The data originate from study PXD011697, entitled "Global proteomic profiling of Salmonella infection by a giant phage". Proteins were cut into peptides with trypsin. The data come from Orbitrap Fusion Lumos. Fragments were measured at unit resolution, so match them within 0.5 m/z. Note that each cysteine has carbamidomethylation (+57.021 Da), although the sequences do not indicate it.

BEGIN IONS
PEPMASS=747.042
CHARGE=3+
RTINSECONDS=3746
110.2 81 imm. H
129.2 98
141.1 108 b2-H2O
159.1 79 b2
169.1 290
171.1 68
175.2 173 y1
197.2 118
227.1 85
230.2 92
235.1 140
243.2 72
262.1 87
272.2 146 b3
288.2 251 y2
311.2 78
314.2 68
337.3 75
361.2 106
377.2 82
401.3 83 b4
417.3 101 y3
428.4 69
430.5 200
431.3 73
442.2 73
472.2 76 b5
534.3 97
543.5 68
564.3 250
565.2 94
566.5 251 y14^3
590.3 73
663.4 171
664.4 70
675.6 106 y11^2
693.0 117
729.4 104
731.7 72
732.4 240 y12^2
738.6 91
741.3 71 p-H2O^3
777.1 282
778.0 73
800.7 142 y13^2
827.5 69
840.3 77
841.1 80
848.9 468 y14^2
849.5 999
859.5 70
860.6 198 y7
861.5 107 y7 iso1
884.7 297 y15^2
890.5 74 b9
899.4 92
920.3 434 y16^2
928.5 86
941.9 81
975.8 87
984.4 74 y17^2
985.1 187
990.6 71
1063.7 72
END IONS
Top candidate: TGLEAAPHLTCIDATRDELR
Certainty: 99%
Mods: only the fixed ones
Formula: C93H155N29O33S
Theoretical neutral mass: 2238.1063 Da
Matched intensity: 40%
Bonds covered: 12 of 19
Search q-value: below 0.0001